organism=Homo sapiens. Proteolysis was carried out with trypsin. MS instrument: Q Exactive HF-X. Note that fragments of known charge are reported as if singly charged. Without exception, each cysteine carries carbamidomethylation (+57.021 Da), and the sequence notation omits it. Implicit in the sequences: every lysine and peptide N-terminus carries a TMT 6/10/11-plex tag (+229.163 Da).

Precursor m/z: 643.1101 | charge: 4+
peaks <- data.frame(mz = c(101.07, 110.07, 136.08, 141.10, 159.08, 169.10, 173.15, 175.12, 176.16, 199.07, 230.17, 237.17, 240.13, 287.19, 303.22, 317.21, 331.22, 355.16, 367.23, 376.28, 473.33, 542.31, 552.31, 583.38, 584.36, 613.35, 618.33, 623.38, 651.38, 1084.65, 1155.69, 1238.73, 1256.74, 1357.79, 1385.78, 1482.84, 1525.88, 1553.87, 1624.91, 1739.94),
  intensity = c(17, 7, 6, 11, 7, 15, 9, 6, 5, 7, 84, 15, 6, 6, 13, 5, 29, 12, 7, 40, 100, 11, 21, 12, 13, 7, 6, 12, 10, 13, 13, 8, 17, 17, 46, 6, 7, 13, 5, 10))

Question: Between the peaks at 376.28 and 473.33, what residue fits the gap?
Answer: That is a gap of 97.05, so it matches proline (P) (residue mass 97.05).

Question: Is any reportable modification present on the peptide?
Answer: Negative.

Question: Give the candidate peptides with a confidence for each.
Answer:
- TPNAGGKATEPAADTGAQPK [0.99]

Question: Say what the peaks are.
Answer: 376.28 y1, 473.33 y2, 237.17 y2++, 331.22 b1, 542.31 b3, 613.35 b4, 1084.65 b7, 1155.69 b8, 1256.74 b9, 1385.78 b10, 1482.84 b11, 1553.87 b12, 1624.91 b13, 1739.94 b14, 583.38 y3-H2O, 584.36 y3-NH3, 1238.73 b9-H2O, 303.22 a1, 1357.79 a10, 1525.88 a12, 141.10 int(PA-CO), 159.08 int(TG), 169.10 int(PA), 240.13 int(PAA), 355.16 int(PAAD), 101.07 imm Q, 230.17 tag ion